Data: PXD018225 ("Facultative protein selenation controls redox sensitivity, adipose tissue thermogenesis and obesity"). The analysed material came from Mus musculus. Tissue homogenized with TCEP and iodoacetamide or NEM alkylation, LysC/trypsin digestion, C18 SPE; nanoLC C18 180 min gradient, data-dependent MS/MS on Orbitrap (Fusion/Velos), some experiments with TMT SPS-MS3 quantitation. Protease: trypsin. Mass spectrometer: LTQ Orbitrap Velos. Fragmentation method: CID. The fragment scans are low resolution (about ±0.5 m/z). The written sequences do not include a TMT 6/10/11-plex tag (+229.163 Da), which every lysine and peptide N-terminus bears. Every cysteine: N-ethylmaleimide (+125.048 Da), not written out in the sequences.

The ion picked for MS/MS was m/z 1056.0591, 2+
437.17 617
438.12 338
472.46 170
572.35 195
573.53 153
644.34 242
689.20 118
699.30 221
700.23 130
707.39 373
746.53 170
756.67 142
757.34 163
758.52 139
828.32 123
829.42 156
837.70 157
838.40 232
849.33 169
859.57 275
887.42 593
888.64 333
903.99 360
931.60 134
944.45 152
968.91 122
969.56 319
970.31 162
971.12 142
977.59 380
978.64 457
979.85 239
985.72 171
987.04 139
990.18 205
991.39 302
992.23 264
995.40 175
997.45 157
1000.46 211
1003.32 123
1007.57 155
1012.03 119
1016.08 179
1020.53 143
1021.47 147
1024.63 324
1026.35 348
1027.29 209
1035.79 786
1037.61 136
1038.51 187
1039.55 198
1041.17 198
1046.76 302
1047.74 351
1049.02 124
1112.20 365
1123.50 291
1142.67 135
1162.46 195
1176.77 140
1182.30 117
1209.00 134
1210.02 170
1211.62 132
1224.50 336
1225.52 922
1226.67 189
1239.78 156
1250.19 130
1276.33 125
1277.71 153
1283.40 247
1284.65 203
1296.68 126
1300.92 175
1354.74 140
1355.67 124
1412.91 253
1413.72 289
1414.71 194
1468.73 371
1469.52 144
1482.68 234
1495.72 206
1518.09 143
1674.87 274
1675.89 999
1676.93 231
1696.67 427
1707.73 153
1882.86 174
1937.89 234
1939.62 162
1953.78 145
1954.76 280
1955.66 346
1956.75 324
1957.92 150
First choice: WNKPWIEFDMMR [high]
Mods: only the fixed ones; Molecular formula: C93[13C]8H149N21[15N]2O22S2; Calculated monoisotopic mass: 2110.0898 Da; Share of listed intensity explained: 14%; Cleavages seen: 4 of 11; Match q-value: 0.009; Source protein: Large ribosomal subunit protein bL19m (Mrpl19, Q9D338); Location: 260-271; Neutral mass: 2110.104 Da; Residues whose order the peaks leave open: W1-K3, P4-I6, F8-D9, M10-R12
Peak labels: [(437.17, "y3"), (699.30, "y5"), (700.23, "y5 isotope"), (828.32, "y6"), (859.57, "a3"), (887.42, "b3"), (1046.76, "precursor-H2O²⁺"), (1142.67, "a5"), (1224.50, "y9"), (1412.91, "b7"), (1674.87, "b9")]